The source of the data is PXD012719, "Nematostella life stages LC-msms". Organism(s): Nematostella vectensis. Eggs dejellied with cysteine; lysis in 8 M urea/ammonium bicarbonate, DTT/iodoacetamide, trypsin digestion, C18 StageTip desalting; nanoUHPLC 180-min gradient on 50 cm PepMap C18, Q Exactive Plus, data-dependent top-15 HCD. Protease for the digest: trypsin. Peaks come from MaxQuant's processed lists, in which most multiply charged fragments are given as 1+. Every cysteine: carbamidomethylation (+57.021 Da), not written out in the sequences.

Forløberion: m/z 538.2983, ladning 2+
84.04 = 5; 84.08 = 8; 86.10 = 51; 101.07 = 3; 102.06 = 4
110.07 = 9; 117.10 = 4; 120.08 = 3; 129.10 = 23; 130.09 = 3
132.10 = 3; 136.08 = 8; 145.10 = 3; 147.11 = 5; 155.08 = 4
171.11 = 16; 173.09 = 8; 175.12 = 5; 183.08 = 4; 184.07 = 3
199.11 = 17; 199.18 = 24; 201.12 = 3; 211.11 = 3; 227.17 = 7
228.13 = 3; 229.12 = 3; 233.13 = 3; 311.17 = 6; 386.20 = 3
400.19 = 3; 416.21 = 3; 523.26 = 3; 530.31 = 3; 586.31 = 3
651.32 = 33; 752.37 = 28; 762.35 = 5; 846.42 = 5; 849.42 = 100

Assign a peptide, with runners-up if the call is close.
LLPTGASNFR
Chance of being right: 0.99
Also possible: nothing close

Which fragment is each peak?
86.10 immonium L/I, 120.08 immonium F, 171.11 int(PT-CO), 175.12 y1, 199.11 int(PT), 199.18 a2, 227.17 b2, 416.21 y8-H2O^2+, 523.26 y4, 651.32 y6, 752.37 y7, 849.42 y8

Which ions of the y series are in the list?
y1, y4, y6, y7 and y8.

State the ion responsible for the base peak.
m/z 849.42 represents y8, namely the last 8 residues (PTGASNFR), charge 1+.

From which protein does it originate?
Enolase (NEMVEDRAFT_v1g229475, A7S5Z0), residues 170 to 179.

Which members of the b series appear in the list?
b2.